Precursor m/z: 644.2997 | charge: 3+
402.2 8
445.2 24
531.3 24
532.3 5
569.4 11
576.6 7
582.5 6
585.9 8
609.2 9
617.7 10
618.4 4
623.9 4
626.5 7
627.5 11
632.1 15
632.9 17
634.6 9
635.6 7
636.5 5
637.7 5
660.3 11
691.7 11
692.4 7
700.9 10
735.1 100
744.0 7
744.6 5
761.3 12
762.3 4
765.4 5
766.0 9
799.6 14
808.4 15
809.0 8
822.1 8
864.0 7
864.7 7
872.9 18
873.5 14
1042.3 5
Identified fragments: y3 +LNR 402.2; y4 +E 531.3; y5 +E 660.3; y6 +T 761.3; y11++ 744.0; y12++ +E 808.4; y13++ +E 872.9; b4 445.2; b9++ 585.9; b11++ +TE 700.9; b12++ +E 765.4; b13++ +L 822.1; y11-H2O++ 735.1; y12-H2O++ 799.6; y13-H2O++ 864.0; b10-H2O++ 627.5; b11-H2O++ 691.7; y4 13C 532.3; y6 13C 762.3
Putative peptide: DAEEWFFTK(+15.99)TEELNR
Certainty: 99%
Could also be: none in contention
Error: +1.4 ppm
Share of listed intensity explained: 64%
From protein: Keratin, type I cytoskeletal 14 (KRT14, P02533)
Residues: 301-315
Observed mass: 1929.877 Da

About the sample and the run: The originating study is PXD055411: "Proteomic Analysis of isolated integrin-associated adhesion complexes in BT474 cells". Material from Homo sapiens was analysed. Sample details: strain: BT474; material: isolated integrin-associated adhesion complexes. Instrument | LTQ FT. Fragments were measured at unit resolution, so match them within 0.5 m/z.